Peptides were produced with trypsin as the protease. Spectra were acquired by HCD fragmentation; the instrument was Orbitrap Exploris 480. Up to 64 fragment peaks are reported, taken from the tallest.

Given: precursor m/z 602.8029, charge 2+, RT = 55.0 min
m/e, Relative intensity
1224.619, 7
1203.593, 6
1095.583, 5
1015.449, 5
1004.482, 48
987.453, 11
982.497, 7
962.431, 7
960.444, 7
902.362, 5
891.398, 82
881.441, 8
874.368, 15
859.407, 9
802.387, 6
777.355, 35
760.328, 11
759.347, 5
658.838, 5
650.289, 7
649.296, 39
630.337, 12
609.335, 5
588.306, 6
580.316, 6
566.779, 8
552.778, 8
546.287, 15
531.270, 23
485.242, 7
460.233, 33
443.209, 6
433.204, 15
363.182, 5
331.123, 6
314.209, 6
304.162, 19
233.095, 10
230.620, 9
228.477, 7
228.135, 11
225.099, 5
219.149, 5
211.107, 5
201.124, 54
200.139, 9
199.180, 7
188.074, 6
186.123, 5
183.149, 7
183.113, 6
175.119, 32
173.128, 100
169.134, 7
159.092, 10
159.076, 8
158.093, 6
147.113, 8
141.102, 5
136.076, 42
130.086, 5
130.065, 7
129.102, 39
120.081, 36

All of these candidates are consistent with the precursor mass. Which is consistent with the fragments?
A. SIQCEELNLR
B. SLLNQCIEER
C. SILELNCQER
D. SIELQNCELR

Option B: SLLNQCIEER. Tally of matched b and y ions: 3 for A, 10 for B, 6 for C and 3 for D.

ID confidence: high, 99%
Fragment matches:
175.12: y(1)
304.16: y(2)
433.20: y(3)
546.29: y(4)
649.30: y(5)
777.36: y(6)
891.40: y(7)
1004.48: y(8)
201.12: b(2)
314.21: b(3)
158.09: y(1)-17
759.35: y(6)-18
760.33: y(6)-17
874.37: y(7)-17
987.45: y(8)-17
183.11: b(2)-18
173.13: a(2)
200.14: int(LN-28)
228.14: int(LN)